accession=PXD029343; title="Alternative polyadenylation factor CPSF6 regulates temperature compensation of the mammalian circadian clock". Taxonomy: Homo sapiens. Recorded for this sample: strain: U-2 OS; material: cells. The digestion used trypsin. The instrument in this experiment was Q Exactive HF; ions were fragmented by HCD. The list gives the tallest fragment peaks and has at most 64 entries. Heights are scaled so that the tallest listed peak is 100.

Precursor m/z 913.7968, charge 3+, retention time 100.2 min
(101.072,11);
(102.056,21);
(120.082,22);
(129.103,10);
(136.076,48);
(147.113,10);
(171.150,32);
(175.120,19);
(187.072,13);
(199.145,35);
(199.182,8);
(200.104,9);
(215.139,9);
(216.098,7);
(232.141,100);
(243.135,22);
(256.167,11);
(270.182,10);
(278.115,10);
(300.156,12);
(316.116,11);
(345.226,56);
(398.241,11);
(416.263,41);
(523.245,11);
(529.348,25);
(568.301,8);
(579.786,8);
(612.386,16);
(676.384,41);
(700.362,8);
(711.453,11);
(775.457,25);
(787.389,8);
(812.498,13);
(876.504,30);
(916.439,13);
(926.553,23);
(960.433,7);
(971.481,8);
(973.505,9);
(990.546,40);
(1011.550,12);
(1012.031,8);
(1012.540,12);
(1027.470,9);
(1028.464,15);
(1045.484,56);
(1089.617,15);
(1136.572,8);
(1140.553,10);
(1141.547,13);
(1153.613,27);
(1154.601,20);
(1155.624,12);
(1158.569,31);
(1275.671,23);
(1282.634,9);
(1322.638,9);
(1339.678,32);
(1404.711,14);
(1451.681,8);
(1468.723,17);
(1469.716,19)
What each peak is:
ion	m/z
imm Q	101.07
imm E	102.06
imm Y	136.08
a(2)	171.15
y(1)	175.12
internal EG	187.07
b(2)	199.15
internal AQ	200.10
internal EI-CO	215.14
internal QS	216.10
y(2)	232.14
internal EI	243.14
b(3)	270.18
internal YN	278.12
internal IEG	300.16
internal EGE	316.12
y(3)	345.23
b(4)	398.24
y(4)	416.26
y(5)	529.35
y(6)-CH4SO	612.39
y(6)	676.38
b(7)	700.36
y(7)-CH4SO	711.45
y(7)	775.46
y(8)-CH4SO	812.50
y(8)	876.50
b(9)	916.44
y(9)	990.55
b(10)-H2O	1027.47
b(10)-NH3	1028.46
b(10)	1045.48
y(10)-CH4SO	1089.62
y(10)-NH3	1136.57
b(11)-H2O	1140.55
b(11)-NH3	1141.55
y(10)	1153.61
b(11)	1158.57
y(12)-CH4SO	1275.67
y(12)-NH3	1322.64
y(12)	1339.68
y(13)-CH4SO	1404.71
y(13)-NH3	1451.68
y(13)	1468.72
y(13) iso1	1469.72
Candidate: VVAQSTNSEEIIEGEYNTVM[+15.9949]LAIGR (confidence 99%)
Calculated monoisotopic mass: 2738.3433 Da | Mass error: +9.2 ppm | Bonds covered: 19 of 24 | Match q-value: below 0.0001 | Species: Homo sapiens | Measured neutral mass: 2738.369 Da